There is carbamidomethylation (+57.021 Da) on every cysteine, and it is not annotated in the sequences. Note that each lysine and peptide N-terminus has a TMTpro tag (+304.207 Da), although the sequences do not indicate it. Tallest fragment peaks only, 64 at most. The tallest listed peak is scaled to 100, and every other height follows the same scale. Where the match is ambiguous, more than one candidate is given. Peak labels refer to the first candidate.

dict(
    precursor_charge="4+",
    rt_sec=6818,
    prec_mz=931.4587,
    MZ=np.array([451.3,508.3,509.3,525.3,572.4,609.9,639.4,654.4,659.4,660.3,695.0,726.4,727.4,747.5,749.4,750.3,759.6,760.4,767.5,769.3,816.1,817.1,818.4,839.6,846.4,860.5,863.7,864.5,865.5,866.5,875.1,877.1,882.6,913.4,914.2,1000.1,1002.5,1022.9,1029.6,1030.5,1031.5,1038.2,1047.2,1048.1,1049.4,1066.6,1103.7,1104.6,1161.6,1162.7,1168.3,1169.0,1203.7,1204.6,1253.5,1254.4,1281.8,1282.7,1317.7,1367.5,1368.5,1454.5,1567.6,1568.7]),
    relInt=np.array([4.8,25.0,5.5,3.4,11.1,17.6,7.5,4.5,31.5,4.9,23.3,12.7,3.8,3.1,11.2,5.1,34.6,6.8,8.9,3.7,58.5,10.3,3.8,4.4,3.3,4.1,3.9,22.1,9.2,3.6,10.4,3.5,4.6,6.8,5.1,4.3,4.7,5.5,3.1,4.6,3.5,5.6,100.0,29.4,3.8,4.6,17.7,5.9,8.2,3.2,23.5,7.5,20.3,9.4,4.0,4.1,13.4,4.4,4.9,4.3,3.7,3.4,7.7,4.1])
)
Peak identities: 451.3 -> y1+; 508.3 -> y2+; 639.4 -> y3+; 726.4 -> y4+; 839.6 -> y5+; 1047.2 -> y15++; 1103.7 -> y16++; 1168.3 -> y17++; 1203.7 -> y18++; 1281.8 -> y20++; 749.4 -> b4+; 864.5 -> b5+; 1161.6 -> b8+; 609.9 -> b9++; 1317.7 -> b10+; 659.4 -> b10++; 695.0 -> b11++; 759.6 -> b12++; 816.1 -> b13++; 1066.6 -> y7-H2O+; 846.4 -> b5-H2O+; 1030.5 -> b7-H2O+; 509.3 -> y2+ isotope; 727.4 -> y4+ isotope; 750.3 -> b4+ isotope; 865.5 -> b5+ isotope; 1031.5 -> b7-H2O+ isotope; 1162.7 -> b8+ isotope
Best candidate: AMEIDPSLGVAELPDEFFEEDNMLSMGK
Estimated confidence: near certain
Also possible: none in contention
Intensity explained: 69% | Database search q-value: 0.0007 | Protein: ATPase GET3 (GET3, O43681) | Precursor neutral mass: 3721.806 Da | Residues the ladder does not order: A1-I4, P6-L8, P14-M23

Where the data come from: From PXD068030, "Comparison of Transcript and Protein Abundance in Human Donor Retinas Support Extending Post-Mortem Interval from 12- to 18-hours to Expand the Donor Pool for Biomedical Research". Taxonomy: Homo sapiens. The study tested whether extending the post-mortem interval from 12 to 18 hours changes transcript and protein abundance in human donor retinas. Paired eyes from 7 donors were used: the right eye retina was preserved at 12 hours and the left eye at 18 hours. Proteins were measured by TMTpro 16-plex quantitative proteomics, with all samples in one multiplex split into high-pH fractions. Digestion protease: trypsin. The mass spectrometer used was Orbitrap Eclipse, with CID as the fragmentation method. Fragment tolerance: 0.5 m/z.